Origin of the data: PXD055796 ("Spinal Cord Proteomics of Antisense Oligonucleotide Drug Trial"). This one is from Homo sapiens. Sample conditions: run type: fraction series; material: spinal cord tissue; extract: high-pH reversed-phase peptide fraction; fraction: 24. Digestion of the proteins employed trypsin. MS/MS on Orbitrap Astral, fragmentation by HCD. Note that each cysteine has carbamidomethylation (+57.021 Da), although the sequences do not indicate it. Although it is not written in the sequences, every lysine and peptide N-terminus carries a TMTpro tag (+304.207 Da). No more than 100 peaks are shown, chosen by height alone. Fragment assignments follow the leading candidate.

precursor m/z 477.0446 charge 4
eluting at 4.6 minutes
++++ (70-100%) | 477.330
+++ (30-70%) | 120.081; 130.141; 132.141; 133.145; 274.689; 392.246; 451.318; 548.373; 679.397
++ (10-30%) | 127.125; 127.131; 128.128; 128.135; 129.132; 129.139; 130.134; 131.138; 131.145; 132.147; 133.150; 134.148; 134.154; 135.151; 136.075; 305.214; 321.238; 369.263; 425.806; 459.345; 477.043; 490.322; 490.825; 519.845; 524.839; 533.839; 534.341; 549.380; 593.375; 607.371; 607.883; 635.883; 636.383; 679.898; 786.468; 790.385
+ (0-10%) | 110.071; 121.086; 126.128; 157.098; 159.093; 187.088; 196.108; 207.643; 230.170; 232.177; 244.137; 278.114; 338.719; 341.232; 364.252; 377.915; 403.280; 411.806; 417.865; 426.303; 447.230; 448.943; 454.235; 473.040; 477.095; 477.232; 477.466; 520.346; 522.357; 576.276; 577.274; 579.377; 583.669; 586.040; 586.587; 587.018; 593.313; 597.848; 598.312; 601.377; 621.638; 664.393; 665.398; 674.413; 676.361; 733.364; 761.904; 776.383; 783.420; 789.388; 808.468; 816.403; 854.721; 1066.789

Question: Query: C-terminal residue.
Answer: The residue is lysine (K).

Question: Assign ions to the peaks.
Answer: 451.318 = y1, 548.373 = y2, 274.689 = y2 2+, 369.263 = b1 2+, 425.806 = b2 2+, 490.322 = b3 2+, 533.839 = b4 2+, 607.371 = b5 2+, 635.883 = b6 2+, 679.397 = b7 2+, 674.413 = y4-H2O, 524.839 = b4-H2O 2+, 477.043 = precursor 4+, 477.232 = internal IESF, 120.081 = imm F, 305.214 = intact tag, 126.128 = reporter, 127.125 = reporter, 127.131 = reporter, 128.128 = reporter, 128.135 = reporter, 129.132 = reporter, 129.139 = reporter, 130.134 = reporter, 130.141 = reporter, 131.138 = reporter, 131.145 = reporter, 132.141 = reporter, 132.147 = reporter, 133.145 = reporter, 133.150 = reporter, 134.148 = reporter, 134.154 = reporter, 135.151 = reporter, 121.086 = imm F M+1, 426.303 = b2 2+ M+1, 490.825 = b3 2+ M+1, 534.341 = b4 2+ M+1, 549.380 = y2 M+1, 636.383 = b6 2+ M+1, 679.898 = b7 2+ M+1

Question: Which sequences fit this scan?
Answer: {"KIESFGSPK": "almost certain"}

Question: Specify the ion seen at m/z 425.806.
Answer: The peak at m/z 425.806 is assigned to b2 2+, which represents the first 2 residues (KI), charge 2+.

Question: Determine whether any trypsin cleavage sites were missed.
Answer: 1, on the C-terminal side of K1.

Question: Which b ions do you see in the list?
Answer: b1, b2, b3, b4, b5, b6 and b7.

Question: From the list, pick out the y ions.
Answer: y1 and y2.